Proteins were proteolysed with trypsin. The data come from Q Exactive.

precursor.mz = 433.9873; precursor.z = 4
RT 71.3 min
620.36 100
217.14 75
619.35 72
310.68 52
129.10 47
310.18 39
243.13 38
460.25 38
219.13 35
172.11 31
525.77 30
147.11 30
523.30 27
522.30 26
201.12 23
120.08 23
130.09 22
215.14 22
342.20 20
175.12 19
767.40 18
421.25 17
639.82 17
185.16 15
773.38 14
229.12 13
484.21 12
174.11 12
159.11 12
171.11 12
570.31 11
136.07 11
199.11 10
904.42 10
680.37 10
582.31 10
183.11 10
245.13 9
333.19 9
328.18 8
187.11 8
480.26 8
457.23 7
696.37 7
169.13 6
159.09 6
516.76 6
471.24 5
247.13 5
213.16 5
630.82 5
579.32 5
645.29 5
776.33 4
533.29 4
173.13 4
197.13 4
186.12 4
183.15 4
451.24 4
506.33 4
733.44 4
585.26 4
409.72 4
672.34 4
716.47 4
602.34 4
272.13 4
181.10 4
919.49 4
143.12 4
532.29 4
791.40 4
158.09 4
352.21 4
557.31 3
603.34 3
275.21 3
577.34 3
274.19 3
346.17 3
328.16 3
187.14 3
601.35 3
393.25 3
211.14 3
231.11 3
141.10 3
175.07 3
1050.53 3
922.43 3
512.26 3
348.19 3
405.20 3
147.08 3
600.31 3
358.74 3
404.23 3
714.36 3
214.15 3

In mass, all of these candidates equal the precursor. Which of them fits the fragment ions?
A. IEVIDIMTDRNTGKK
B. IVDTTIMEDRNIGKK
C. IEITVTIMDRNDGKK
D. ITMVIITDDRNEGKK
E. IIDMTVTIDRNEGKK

IEVIDIMTDRNTGKK, option A.

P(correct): 0.99
Peak labels: 147.11: y1, 275.21: y2, 183.11: y5³⁺, 352.21: y6²⁺, 409.72: y7²⁺, 919.49: y8, 460.25: y8²⁺, 1050.53: y9, 525.77: y9²⁺, 582.31: y10²⁺, 639.82: y11²⁺, 696.37: y12²⁺, 243.13: b2, 342.20: b3, 570.31: b5, 129.10: y1-H2O, 130.09: y1-NH3, 451.24: y8-H2O²⁺, 516.76: y9-H2O²⁺, 630.82: y11-H2O²⁺, 215.14: a2, 328.18: int VID, 457.23: int EVID